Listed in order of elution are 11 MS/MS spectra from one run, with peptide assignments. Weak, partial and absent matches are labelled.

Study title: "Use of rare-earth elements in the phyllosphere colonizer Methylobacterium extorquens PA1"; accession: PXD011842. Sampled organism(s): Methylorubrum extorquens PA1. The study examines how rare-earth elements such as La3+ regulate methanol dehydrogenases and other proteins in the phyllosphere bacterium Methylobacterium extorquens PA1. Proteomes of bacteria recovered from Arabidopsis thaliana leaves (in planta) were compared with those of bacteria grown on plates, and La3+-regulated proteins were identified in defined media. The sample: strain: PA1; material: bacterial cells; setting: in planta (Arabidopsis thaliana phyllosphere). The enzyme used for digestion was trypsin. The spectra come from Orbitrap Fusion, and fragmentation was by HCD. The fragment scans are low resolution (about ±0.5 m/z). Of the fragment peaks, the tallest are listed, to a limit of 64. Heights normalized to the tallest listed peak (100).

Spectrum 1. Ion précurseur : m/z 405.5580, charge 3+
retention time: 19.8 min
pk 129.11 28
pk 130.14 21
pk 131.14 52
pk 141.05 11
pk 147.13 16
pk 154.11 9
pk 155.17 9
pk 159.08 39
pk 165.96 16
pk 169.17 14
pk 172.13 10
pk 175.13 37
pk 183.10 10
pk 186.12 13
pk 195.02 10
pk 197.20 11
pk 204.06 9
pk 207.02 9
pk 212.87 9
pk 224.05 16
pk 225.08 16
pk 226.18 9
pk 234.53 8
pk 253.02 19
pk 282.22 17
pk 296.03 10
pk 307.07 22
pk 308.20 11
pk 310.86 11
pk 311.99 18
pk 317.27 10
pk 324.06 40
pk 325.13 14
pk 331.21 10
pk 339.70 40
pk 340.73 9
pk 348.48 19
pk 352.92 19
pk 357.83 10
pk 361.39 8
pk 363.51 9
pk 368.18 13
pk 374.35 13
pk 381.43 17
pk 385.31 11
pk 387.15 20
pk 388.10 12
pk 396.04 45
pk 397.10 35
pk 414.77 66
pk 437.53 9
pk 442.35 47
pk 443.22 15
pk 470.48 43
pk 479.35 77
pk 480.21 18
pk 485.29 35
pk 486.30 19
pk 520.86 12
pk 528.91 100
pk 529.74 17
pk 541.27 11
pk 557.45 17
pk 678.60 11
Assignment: SAVENGVNLRR, probability 99%
Modified residues: none
Elemental formula: C49H87N19O17
Explained intensity: 32%
Fragment assignments: 131.14 a2, 141.05 b2-H2O, 159.08 b2, 175.13 y1, 331.21 y2, 357.83 y6^2, 387.15 b4, 414.77 y7^2, 479.35 y8^2, 520.86 b10^2, 528.91 y9^2

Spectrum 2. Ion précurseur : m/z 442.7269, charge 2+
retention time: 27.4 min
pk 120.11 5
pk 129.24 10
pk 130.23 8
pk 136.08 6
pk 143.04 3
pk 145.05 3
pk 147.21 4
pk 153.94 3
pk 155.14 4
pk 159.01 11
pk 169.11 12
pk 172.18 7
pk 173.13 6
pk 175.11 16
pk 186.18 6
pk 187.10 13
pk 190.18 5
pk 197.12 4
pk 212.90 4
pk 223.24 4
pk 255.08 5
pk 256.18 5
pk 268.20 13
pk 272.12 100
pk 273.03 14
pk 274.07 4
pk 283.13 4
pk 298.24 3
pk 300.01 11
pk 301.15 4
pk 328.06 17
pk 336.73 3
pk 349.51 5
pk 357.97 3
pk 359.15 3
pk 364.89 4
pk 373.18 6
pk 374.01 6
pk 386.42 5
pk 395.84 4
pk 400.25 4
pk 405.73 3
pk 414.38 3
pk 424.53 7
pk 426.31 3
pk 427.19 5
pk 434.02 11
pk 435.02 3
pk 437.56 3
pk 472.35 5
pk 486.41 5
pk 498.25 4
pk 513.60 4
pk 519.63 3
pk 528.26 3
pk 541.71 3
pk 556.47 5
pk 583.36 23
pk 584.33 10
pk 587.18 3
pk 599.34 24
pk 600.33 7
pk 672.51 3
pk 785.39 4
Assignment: VSVPDDPR, probability 99%
Modified residues: none
Elemental formula: C37H61N11O14
Explained intensity: 45%
Fragment assignments: 159.01 a2, 169.11 b2-H2O, 175.11 y1, 187.10 b2, 268.20 b3-H2O, 272.12 y2, 300.01 y5^2, 434.02 prec-H2O^2, 498.25 b5, 599.34 y5, 600.33 y5 M+1, 785.39 y7

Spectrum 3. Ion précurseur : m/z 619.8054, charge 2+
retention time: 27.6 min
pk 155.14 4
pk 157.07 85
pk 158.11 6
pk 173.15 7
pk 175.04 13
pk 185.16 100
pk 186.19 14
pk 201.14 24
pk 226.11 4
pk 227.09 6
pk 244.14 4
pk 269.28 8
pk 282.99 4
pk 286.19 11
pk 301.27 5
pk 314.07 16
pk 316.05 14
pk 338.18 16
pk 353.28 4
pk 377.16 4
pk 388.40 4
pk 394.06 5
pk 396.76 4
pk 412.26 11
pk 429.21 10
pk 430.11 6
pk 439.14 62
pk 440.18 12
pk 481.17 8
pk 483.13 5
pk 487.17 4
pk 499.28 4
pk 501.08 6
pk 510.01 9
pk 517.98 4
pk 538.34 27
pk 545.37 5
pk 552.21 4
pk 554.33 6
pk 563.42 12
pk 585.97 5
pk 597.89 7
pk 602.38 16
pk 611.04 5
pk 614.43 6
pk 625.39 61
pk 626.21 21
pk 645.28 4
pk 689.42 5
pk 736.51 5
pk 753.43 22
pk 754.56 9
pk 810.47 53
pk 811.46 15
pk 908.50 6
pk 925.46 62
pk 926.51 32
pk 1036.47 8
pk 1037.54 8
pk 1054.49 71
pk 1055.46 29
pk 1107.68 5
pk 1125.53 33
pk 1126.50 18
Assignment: IAEDGQSVTYR, probability 50% or LAEDGQSVTYR, probability 50%
Leucine and isoleucine cannot be told apart here.
Fragment assignments (top candidate): 157.07 a2, 175.04 y1, 185.16 b2, 286.19 a3, 314.07 b3, 338.18 y2, 377.16 y6^2, 429.21 b4, 439.14 y3, 440.18 y3 M+1, 538.34 y4, 563.42 y10^2, 614.43 b6, 625.39 y5, 626.21 y5 M+1, 753.43 y6, 754.56 y6 M+1, 810.47 y7, 811.46 y7 M+1, 908.50 y8-NH3, 925.46 y8, 926.51 y8 M+1, 1036.47 y9-H2O or a10, 1054.49 y9, 1055.46 y9 M+1, 1125.53 y10, 1126.50 y10 M+1

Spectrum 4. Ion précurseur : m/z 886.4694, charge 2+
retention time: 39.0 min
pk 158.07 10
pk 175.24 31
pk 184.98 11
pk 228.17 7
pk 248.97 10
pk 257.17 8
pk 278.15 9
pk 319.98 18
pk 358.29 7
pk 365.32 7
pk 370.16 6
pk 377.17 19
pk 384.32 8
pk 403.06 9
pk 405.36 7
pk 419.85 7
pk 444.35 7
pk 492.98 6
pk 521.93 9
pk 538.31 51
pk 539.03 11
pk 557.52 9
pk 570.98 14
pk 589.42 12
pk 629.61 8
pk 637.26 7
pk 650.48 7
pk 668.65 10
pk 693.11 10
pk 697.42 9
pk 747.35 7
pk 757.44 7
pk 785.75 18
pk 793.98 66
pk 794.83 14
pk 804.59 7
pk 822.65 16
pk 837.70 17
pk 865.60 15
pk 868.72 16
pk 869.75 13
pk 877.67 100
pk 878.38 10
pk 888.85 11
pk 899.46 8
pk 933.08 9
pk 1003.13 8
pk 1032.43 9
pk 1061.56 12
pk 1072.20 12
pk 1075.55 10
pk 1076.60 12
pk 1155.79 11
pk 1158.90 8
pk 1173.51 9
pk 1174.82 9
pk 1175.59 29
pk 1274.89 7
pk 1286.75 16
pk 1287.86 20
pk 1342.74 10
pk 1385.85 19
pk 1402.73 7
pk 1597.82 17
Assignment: AGGAIVIDNSRESVVER, probability 99%
Modified residues: none
Elemental formula: C73H126N24O27
Explained intensity: 44%
Fragment assignments: 158.07 a3 or y1-NH3, 175.24 y1, 257.17 b4, 370.16 b5, 403.06 y3, 538.31 y9^2, 589.42 y5, 693.11 y12-H2O^2, 697.42 b8, 793.98 y14^2, 822.65 y15^2, 877.67 prec-H2O^2, 1075.55 y9, 1286.75 y11-NH3, 1385.85 y12-NH3, 1402.73 y12, 1597.82 b16

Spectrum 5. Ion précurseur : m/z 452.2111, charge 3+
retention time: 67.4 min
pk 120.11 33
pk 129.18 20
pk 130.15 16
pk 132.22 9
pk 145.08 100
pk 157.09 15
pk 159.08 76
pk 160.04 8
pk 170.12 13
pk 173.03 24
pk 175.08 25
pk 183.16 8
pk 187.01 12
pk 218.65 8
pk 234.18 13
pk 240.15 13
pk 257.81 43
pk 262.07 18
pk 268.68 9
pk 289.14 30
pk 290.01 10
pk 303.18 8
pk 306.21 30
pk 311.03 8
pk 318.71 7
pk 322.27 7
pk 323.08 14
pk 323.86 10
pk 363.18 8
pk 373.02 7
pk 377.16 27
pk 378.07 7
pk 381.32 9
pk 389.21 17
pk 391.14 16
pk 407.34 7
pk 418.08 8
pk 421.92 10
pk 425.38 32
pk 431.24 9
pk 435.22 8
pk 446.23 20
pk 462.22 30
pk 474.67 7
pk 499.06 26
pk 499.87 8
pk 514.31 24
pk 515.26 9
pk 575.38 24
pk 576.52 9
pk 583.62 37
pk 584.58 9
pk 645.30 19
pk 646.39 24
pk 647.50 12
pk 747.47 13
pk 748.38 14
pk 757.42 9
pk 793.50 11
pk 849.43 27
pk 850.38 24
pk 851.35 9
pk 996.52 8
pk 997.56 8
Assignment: TAWFGFMHAMR, probability 99%
Modified residues: none
Elemental formula: C63H87N17O13S2
Explained intensity: 52%
Fragment assignments: 120.11 immonium F, 145.08 a2, 157.09 y1-H2O, 159.08 immonium W, 173.03 b2, 175.08 y1, 257.81 y4^2, 289.14 y2-NH3, 306.21 y2, 323.08 y5^2, 377.16 y3, 378.07 y3 M+1, 425.38 y7^2, 446.23 prec-H2O^3, 499.06 y8^2, 514.31 y4, 515.26 y4 M+1, 645.30 y5, 849.43 y7, 996.52 y8

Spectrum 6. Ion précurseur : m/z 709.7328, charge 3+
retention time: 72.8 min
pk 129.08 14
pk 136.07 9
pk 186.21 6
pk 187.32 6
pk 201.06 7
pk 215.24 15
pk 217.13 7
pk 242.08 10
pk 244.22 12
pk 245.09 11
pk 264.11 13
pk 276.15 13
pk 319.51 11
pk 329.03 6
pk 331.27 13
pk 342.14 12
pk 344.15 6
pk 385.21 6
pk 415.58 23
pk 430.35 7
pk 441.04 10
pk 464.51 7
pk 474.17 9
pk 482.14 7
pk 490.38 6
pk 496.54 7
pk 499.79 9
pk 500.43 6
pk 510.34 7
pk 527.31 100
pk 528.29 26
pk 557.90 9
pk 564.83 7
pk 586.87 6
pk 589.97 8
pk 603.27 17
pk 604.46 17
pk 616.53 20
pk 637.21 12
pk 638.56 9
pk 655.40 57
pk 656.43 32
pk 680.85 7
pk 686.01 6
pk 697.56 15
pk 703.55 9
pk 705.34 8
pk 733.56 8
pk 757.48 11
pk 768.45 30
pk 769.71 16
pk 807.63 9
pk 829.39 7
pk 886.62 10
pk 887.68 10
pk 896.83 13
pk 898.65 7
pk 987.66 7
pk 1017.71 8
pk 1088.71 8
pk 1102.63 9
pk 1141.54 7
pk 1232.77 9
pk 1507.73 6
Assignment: ITFKIPSVTDEQIQPVGVR, probability 99%
Modified residues: none
Elemental formula: C96H159N25O29
Explained intensity: 50%
Fragment assignments: 215.24 b2, 264.11 y5^2, 331.27 y3, 344.15 b3-H2O, 430.35 y4, 490.38 b4, 510.34 y5-NH3, 527.31 y5, 528.29 y5 M+1, 603.27 b5, 616.53 b11^2, 638.56 y17^3 or y6-NH3, 655.40 y6, 656.43 y6 M+1, 680.85 b12^2, 705.34 y13-H2O^2, 768.45 y7, 886.62 b8, 987.66 b9, 1102.63 b10, 1507.73 y14-NH3

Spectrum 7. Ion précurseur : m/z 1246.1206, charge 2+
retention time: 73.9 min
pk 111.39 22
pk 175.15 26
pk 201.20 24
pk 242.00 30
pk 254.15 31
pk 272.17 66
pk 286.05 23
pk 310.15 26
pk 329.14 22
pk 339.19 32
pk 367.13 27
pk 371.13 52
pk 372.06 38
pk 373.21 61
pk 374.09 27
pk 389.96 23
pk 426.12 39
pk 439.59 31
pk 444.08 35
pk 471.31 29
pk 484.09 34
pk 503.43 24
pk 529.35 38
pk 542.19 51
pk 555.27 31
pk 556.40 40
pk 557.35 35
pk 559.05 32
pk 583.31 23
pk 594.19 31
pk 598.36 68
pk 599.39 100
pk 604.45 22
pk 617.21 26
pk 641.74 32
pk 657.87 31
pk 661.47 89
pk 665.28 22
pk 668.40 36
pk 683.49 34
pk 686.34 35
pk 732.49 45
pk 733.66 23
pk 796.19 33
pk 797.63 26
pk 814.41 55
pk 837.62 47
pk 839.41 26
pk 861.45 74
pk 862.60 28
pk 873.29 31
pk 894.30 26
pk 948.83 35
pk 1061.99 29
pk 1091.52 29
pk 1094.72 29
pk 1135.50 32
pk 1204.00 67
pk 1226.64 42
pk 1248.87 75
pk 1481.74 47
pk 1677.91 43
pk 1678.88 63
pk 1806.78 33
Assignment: GDSLALEQPVYAGETVEAGTLSQR, probability 99%
Modified residues: none
Elemental formula: C106H171N29O40
Explained intensity: 31%
Fragment assignments: 175.15 y1, 242.00 b3-H2O, 373.21 b4, 503.43 y4, 529.35 a6, 604.45 y5, 661.47 y6, 668.40 b7-H2O, 686.34 b7, 732.49 y7, 733.66 y7 M+1, 814.41 b8, 839.41 y16^2, 861.45 y8, 862.60 y8 M+1, 1226.64 b12-H2O, 1481.74 y14, 1677.91 y16

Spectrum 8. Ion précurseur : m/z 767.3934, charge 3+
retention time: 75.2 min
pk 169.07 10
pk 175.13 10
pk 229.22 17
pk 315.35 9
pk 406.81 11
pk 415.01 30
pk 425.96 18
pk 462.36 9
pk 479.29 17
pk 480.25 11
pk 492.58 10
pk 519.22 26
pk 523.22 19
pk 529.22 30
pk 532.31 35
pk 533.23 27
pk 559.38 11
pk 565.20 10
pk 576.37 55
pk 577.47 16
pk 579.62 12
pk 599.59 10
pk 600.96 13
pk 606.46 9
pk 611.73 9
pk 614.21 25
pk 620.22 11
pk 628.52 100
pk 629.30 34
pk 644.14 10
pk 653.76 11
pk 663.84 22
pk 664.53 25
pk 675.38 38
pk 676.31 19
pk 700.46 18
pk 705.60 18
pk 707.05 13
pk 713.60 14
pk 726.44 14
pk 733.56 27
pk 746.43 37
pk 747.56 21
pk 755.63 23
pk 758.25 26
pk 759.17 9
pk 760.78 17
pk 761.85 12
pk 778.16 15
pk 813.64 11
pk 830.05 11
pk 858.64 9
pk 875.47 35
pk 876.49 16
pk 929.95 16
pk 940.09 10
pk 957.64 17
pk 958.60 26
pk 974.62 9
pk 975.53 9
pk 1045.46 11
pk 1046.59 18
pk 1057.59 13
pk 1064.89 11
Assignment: RFEVPAEQVQAAVEAVGSDAAR, probability 99%
Modified residues: none
Elemental formula: C98H158N30O34
Explained intensity: 45%
Fragment assignments: 175.13 y1, 315.35 b5^2, 479.29 b8^2, 519.22 y5, 523.22 y11^2, 529.22 b9^2, 532.31 b4, 576.37 y6, 577.47 y6 M+1, 628.52 b11^2, 675.38 y7, 676.31 y7 M+1, 700.46 b6, 713.60 b13^2, 746.43 y8, 747.56 y8 M+1, 778.16 b14^2, 813.64 b15^2, 875.47 y9, 876.49 y9 M+1, 974.62 y10

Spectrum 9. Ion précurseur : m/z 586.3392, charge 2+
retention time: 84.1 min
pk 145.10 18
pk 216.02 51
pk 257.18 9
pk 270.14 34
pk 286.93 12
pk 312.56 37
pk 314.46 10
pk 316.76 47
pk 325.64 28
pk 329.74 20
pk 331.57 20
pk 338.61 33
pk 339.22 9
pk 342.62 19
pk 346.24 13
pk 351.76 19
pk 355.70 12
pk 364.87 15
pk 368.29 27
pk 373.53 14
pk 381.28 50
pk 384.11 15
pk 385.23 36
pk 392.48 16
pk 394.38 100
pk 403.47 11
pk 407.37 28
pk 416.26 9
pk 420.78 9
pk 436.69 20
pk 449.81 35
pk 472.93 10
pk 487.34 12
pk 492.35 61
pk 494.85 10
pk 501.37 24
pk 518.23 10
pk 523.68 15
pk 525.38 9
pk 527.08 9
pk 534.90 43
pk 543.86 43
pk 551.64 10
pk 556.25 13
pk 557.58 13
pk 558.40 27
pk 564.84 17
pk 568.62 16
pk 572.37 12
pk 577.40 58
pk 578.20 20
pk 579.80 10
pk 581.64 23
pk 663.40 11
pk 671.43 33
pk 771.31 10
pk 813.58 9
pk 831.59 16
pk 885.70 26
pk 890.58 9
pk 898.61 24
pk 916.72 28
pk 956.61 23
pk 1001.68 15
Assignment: SGAADVLAALGVK, probability 99%
Modified residues: none
Elemental formula: C51H90N14O17
Explained intensity: 20%
Fragment assignments: 145.10 b2, 216.02 b3, 384.11 b5-H2O, 416.26 y4, 487.34 y5, 501.37 b6, 558.40 y6, 577.40 prec-H2O^2, 671.43 y7, 885.70 y9, 956.61 y10

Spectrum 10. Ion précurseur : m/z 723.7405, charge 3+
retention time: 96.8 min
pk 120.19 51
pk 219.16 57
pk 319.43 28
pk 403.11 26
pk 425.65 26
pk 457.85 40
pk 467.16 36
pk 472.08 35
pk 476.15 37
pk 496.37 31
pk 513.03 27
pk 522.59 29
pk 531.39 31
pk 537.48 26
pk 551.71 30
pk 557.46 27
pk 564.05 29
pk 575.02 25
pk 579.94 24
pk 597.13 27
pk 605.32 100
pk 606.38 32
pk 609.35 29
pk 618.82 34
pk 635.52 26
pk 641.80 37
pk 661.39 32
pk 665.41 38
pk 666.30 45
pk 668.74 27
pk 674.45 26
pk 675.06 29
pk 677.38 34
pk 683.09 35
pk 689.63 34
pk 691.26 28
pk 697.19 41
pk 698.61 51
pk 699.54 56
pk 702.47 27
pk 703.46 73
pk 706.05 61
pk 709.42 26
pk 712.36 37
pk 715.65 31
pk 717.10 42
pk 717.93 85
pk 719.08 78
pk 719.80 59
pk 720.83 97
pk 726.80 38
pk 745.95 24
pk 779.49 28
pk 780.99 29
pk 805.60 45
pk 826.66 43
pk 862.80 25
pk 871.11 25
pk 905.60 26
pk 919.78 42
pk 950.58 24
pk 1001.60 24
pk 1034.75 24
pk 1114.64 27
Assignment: FVLSAGHASMLLYGLLHLAR, probability 90%
Modified residues: none
Elemental formula: C101H161N27O24S
Explained intensity: 24%
Fragment assignments: 120.19 immonium F, 219.16 a2, 496.37 y4, 551.71 y15^3, 557.46 b6-H2O or b11^2, 575.02 y16^3 or b6, 609.35 y5, 675.06 y19^3, 712.36 b7, 717.93 prec-H2O^3, 779.49 y7, 780.99 b15^2, 826.66 y15^2, 905.60 y17^2, 1001.60 b10, 1114.64 b11

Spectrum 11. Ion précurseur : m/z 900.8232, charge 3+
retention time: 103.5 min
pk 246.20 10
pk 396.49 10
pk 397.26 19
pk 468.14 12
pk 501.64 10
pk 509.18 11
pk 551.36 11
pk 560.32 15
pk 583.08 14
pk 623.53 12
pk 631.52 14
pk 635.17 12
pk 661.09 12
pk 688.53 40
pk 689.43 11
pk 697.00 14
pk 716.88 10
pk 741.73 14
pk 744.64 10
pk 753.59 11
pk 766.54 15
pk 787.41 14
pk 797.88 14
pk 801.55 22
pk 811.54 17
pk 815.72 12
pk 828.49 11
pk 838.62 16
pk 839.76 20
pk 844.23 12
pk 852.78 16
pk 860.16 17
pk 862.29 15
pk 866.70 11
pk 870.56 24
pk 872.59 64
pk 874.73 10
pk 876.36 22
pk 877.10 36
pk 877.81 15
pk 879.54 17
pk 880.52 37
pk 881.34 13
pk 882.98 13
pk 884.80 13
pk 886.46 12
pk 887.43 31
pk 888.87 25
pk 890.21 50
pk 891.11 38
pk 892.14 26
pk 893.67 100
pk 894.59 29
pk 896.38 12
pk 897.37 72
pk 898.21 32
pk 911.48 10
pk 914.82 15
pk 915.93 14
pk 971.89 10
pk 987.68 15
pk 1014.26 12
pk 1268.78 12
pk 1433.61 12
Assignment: SLGSAEKFKELIEPLADALGAAVGASR, probability 90%
Modified residues: none
Elemental formula: C119H198N32O39
Explained intensity: 20%
Fragment assignments: 560.32 y6, 631.52 y7, 635.17 y14^2, 688.53 y8, 689.43 y8 M+1, 716.88 b13^2, 801.55 y9, 872.59 y10, 877.10 y18^2, 987.68 y11, 1268.78 y14